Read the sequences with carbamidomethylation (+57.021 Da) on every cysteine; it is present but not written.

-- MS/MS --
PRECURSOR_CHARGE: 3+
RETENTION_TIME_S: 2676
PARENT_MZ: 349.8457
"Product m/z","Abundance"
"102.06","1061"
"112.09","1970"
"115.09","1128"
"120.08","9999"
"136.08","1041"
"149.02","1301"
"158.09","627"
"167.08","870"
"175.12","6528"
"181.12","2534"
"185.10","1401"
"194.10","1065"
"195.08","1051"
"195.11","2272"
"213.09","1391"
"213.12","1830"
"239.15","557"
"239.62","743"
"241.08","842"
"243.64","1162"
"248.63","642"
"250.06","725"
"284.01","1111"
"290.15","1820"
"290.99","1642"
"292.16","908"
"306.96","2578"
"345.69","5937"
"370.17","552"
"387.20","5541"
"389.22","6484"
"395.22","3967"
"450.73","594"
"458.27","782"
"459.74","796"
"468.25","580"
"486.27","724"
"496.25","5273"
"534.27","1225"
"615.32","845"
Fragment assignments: 175.12 -> y1 +R, 290.15 -> y2 +D, 387.20 -> y3 +P, 194.10 -> y3²⁺, 534.27 -> y4 +F, 345.69 -> y5²⁺ +R, 395.22 -> y6²⁺ +V, 459.74 -> y7²⁺ +E, 158.09 -> y1-NH3, 370.17 -> y3-NH3, 450.73 -> y7-H2O²⁺, 241.08 -> b2-H2O, 496.25 -> b4-H2O, 248.63 -> b4-H2O²⁺, 102.06 -> a1, 213.09 -> int PD, 112.09 -> imm(R-NH3), 120.08 -> imm(F)
Assignment: EEVRFPDR
Probability correct: 99%
Mods: none; Precursor error: +0.7 ppm; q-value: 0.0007; Observed mass: 1046.515 Da

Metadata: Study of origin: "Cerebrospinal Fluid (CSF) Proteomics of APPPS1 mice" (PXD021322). The biological source of the sample is Mus musculus. 5 µL CSF denatured in urea/thiourea, reduced with DTT, alkylated with IAA, digested with LysC and trypsin, desalted on C18 StageTips; label-free 270 min nanoLC on 50 cm PepMap C18, Q Exactive top-10 DDA, two technical replicates. Recorded for this sample: material: cerebrospinal fluid; time: adult. Peptides were produced with trypsin as the protease. Spectra were acquired by HCD fragmentation; the instrument was Q Exactive.